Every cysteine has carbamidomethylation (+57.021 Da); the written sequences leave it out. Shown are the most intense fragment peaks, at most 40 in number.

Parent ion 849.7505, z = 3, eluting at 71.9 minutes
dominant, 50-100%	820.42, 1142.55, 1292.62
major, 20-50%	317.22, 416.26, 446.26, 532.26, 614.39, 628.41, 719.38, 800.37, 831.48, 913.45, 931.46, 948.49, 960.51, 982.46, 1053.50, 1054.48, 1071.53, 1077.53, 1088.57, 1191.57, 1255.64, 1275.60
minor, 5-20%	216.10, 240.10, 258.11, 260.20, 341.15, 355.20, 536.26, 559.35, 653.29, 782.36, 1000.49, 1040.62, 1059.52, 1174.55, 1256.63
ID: AEDVHTFLSAAITNEQTCLEGLK
Match confidence: high, 99%
Competing matches: nothing close
Error: -1.0 ppm | Share of listed intensity explained: 75% | Cleavages seen: 16 of 22 | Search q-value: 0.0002 | Stretches of unproven order: A1-T6, L22-K23
Annotated peaks: 1142.55 (b11), 820.42 (y7), 1292.62 (y11), 1191.57 (y10), 317.22 (y3), 1071.53 (b10), 913.45 (b8), 1053.50 (b10-H2O), 948.49 (y8), 1077.53 (y9), 719.38 (y6), 1275.60 (y11-NH3), 800.37 (b7), 982.46 (b9-H2O), 446.26 (y4), 931.46 (y8-NH3), 1255.64 (b12), 240.10 (int(EQ-H2O)), 559.35 (y5), 1000.49 (b9), 1174.55 (y10-NH3), 1059.52 (y9-H2O), 536.26 (b10 2+), 782.36 (b7-H2O), 653.29 (b6), 216.10 (int(TN)), 260.20 (y2), 258.11 (int(EQ))

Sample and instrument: Experimental condition: organism: Arabidopsis thaliana; strain: Columbia; material: submerged culture medium; genotype: wild type; medium: B5 liquid medium with 1% sucrose; extract: Lys-C/trypsin digest. Protein cleavage by trypsin. The peptide ions were fragmented by HCD; the mass spectrometer was Q Exactive.